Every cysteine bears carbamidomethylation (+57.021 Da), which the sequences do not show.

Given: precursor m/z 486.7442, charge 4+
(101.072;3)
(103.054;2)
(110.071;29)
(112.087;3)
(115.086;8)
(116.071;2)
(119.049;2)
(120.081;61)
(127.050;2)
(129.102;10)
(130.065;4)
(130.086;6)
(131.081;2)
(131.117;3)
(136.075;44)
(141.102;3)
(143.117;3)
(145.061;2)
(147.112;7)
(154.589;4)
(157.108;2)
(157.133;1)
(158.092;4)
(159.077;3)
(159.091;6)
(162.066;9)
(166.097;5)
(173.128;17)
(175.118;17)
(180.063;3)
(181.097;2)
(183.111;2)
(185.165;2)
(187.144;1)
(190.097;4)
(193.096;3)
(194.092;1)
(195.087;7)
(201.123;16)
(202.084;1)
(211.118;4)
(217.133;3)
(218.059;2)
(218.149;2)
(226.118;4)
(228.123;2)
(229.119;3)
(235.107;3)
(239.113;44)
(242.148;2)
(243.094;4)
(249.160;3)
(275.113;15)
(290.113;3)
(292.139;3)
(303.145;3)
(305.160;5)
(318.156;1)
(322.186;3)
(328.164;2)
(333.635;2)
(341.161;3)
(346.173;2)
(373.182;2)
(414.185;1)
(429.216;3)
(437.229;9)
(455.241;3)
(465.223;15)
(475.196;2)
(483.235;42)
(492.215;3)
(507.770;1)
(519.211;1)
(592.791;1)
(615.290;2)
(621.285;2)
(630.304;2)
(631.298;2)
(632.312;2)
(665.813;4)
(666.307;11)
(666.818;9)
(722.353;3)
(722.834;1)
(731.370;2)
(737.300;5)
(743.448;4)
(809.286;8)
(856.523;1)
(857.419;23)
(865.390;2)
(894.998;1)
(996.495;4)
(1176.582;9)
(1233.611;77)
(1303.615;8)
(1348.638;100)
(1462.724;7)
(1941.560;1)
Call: HTPFLN[Deamidated]GYRPQFYFR - 98%
Modifications: deamidation on N6
Elemental formula: C94H126N24O22
Monoisotopic mass: 1942.9479 Da
Precursor error: -0.1 ppm
Explained intensity: 69%
Assignments: 1348.638 [y(10)] | 1233.611 [y(9)] | 120.081 [Imm-F] | 239.113 [b(2)] | 136.075 [Imm-Y] | 483.235 [b(4)] | 110.071 [Imm-H] | 857.419 [y(6)] | 175.118 [y(1)] | 201.123 [LN[Deamidated]-CO internal] | 465.223 [b(4)-H2O] | 666.307 [y(10)-NH3^2] | 1176.582 [y(8)] | 305.160 [y(2)-NH3] | 158.092 [y(1)-NH3] | 996.495 [y(7)-NH3] | 211.118 [a(2)] | 226.118 [PQ internal] | 112.087 [Imm-R-NH3] | 429.216 [y(6)^2] | 101.072 [Imm-Q] | 455.241 [a(4)] | 492.215 [N[Deamidated]GYR internal] | 229.119 [LN[Deamidated] internal] | 322.186 [y(2)] | 632.312 [y(4)] | 731.370 [y(11)^2] | 346.173 [TPF internal] | 373.182 [PQF internal] | 157.108 [y(1)-H2O] | 615.290 [y(4)-NH3] | 328.164 [TPF-H2O internal] | 592.791 [b(10)^2] | 318.156 [b(3)-H2O]

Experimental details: The sample was digested using trypsin. Tandem mass spectra were obtained on Q Exactive. Processing: isotope clusters collapsed and converted to charge 1; other peaks left as measured.